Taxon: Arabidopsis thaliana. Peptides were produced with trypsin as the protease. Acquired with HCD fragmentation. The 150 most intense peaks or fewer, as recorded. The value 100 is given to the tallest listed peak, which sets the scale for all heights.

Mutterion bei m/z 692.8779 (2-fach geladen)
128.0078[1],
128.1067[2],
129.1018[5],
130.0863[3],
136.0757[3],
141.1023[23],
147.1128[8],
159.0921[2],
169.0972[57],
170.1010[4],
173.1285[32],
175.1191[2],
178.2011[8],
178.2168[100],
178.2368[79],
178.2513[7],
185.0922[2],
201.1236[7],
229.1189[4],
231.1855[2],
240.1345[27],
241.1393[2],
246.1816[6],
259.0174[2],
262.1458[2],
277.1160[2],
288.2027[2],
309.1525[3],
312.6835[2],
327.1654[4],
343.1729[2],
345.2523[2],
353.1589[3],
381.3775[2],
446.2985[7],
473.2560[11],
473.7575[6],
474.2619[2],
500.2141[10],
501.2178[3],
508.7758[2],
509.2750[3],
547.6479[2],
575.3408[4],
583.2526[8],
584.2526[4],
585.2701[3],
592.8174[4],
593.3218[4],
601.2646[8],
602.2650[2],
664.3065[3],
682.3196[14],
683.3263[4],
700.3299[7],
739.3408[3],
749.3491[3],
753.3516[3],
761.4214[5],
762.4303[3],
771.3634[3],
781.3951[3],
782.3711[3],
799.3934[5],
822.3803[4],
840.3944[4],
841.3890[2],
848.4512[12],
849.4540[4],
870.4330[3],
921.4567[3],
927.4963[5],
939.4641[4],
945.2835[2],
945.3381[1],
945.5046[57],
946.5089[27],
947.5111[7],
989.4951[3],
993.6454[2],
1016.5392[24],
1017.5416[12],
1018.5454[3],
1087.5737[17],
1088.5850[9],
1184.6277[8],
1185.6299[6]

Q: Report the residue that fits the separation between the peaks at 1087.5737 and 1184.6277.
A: The separation is 97.0540, consistent with proline (P) at residue mass 97.0528.

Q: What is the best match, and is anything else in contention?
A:
1. SIPAAPSWETVVK 99%

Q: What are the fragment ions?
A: {"129.1018": "y1-H2O", "130.0863": "y1-NH3", "147.1128": "y1", "159.0921": "imm. W", "173.1285": "a2", "201.1236": "b2", "240.1345": "internal PAA", "241.1393": "internal PAA iso1", "246.1816": "y2", "327.1654": "internal AAPS", "345.2523": "y3", "446.2985": "y4", "473.2560": "y8²⁺", "473.7575": "y8²⁺ iso1", "474.2619": "y8²⁺ iso2", "500.2141": "internal PSWE", "501.2178": "internal PSWE iso1", "508.7758": "y9²⁺", "509.2750": "y9²⁺ iso1", "575.3408": "y5", "592.8174": "y11²⁺", "593.3218": "y11²⁺ iso1", "601.2646": "internal PSWET", "602.2650": "internal PSWET iso1", "700.3299": "internal PSWETV", "761.4214": "y6", "762.4303": "y6 iso1", "848.4512": "y7", "849.4540": "y7 iso1", "921.4567": "b9-H2O", "927.4963": "y8-H2O", "939.4641": "b9", "945.5046": "y8", "946.5089": "y8 iso1", "947.5111": "y8 iso2", "1016.5392": "y9", "1017.5416": "y9 iso1", "1018.5454": "y9 iso2", "1087.5737": "y10", "1088.5850": "y10 iso1", "1184.6277": "y11", "1185.6299": "y11 iso1"}